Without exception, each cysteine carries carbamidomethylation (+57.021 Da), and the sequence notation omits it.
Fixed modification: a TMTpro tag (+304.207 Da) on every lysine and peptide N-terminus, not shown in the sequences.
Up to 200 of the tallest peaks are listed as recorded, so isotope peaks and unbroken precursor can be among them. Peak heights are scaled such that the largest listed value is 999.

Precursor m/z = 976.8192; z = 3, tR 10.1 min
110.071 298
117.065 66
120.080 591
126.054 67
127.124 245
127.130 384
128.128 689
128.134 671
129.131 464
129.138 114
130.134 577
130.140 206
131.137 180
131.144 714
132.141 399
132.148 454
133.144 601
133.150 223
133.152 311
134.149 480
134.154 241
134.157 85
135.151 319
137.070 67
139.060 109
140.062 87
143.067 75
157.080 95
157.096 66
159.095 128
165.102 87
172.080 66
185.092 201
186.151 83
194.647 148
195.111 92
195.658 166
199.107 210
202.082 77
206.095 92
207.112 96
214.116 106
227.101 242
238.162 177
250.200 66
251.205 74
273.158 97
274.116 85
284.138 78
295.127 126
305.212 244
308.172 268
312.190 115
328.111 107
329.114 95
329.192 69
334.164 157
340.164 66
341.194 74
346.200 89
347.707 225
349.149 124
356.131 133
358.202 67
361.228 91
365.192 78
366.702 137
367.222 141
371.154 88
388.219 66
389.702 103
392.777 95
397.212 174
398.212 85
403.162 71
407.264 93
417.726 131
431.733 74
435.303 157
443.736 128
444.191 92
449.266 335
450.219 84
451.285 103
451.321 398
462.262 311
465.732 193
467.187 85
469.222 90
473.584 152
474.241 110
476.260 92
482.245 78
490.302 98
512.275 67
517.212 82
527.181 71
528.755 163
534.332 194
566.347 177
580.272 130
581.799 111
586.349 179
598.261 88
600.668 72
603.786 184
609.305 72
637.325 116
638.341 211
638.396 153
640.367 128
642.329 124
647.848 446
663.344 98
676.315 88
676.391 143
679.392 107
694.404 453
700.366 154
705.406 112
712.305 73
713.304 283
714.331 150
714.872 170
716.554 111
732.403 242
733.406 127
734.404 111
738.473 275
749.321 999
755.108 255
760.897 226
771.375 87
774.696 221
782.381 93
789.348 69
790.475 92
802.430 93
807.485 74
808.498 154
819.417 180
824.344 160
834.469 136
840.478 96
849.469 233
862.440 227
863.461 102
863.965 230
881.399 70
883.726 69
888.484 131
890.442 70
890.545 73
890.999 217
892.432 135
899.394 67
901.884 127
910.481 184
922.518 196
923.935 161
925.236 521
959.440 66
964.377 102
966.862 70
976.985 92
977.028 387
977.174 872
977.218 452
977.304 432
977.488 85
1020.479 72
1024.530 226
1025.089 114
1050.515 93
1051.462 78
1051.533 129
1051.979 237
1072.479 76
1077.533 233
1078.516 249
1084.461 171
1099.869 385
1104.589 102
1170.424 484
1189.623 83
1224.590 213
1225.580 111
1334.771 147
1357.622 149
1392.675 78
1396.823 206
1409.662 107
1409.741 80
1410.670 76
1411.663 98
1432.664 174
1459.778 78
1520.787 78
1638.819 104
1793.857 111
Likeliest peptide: SGPWESEFGQPELGSNDIQDK
Probability correct: 0.90
PTMs: only the fixed ones | Error: -2.6 ppm | Cleavages seen: 10 of 20 | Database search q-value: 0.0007 | Organism: Homo sapiens
Fragment assignments:
- reporter, 131.144
- reporter, 128.128
- reporter, 128.134
- reporter, 133.144
- imm(F), 120.080
- reporter, 130.134
- reporter, 134.149
- reporter, 129.131
- reporter, 132.148
- y3, 694.404
- reporter, 132.141
- y1, 451.321
- reporter, 127.130
- b2, 449.266
- reporter, 135.151
- reporter, 133.152
- reporter, 127.124
- b4, 732.403
- reporter, 134.154
- b7, 1077.533
- y3²⁺, 347.707
- reporter, 133.150
- b8, 1224.590
- y9-H2O²⁺, 638.341
- reporter, 130.140
- y5, 922.518
- reporter, 131.137
- y2, 566.347
- y3-H2O, 676.391
- b4+i, 733.406
- reporter, 129.138
- y8-H2O²⁺, 581.799
- b4+2i, 734.404
- b10, 1409.662
- b10+2i, 1411.663
- y4-NH3, 790.475
- reporter, 134.157
- b10+i, 1410.670
- y4, 807.485

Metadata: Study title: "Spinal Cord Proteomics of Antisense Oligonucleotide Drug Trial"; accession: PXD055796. Taxon: Homo sapiens. Sample details: run type: fraction series; material: spinal cord tissue; extract: high-pH reversed-phase peptide fraction; fraction: 56. The peptides result from digestion with trypsin. Instrument: Orbitrap Astral, HCD.